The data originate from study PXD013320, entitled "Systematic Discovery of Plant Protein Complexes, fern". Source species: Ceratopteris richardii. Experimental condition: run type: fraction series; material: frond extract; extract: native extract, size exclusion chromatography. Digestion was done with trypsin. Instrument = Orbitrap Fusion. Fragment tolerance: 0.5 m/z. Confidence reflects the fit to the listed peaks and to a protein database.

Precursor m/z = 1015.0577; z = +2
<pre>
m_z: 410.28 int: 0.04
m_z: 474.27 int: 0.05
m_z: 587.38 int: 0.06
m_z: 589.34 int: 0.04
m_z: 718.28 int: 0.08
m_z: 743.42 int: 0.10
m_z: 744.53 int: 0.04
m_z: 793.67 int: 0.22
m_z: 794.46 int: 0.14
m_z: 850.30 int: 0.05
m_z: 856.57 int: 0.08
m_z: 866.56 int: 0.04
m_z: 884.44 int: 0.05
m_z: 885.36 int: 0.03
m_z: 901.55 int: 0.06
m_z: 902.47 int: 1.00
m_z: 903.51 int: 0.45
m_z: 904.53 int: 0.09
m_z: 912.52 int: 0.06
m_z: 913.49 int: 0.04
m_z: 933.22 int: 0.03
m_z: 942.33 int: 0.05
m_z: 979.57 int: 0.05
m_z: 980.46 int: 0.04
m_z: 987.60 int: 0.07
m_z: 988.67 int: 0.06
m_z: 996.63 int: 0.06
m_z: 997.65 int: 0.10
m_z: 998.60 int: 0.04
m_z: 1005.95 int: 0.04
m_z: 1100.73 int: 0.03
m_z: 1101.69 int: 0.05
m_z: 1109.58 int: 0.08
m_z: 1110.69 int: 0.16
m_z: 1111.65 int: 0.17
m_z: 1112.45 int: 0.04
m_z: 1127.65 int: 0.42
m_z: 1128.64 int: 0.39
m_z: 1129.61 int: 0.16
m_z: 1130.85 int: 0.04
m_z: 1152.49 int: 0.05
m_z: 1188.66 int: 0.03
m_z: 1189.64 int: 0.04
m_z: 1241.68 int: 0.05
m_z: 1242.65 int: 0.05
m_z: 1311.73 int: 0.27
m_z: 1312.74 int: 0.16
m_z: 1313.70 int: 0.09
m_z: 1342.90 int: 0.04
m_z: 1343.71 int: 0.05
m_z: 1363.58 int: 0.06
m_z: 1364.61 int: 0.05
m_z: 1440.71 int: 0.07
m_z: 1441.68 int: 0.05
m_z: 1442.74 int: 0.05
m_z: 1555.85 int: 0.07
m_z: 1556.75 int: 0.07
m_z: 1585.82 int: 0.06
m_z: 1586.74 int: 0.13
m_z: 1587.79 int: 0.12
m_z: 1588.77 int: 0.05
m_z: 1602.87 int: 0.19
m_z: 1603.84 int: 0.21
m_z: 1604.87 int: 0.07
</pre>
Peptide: GAANLPYTLLIPSSGAGLTGR (confidence 0.90)
Molecular formula: C90H149N25O28 | Precursor mass error: +0.2 ppm | Intensity explained: 62% | Protein match: Lipoxygenase (KP509_04G079300, A0A8T2UUN2) | Protein's organism: Ceratopteris richardii | Measured neutral mass: 2028.101 Da | Residues whose order the peaks leave open: G1-L5, P6-Y7, P12-S13, S14-R21
Labelled peaks: y(8) = 718.28, y(10) = 902.47, y(12) = 1128.64, y(13) = 1241.68, y(14) = 1342.90, y(16) = 1602.87, b(9) = 901.55, b(11) = 1127.65, b(13) = 1311.73, y(12)-NH3 = 1111.65, y(16)-NH3 = 1585.82, b(5)-NH3 = 410.28, b(10)-H2O = 996.63, b(11)-H2O = 1109.58, a(17) = 1555.85, b(10)-NH3 or y(11)-H2O = 997.65, b(11)-NH3 or y(12)-H2O = 1110.69, y(10) M+1 = 903.51, y(12) M+1 = 1129.61, y(13) M+1 = 1242.65, b(13) M+1 = 1312.74, y(16) M+1 = 1603.84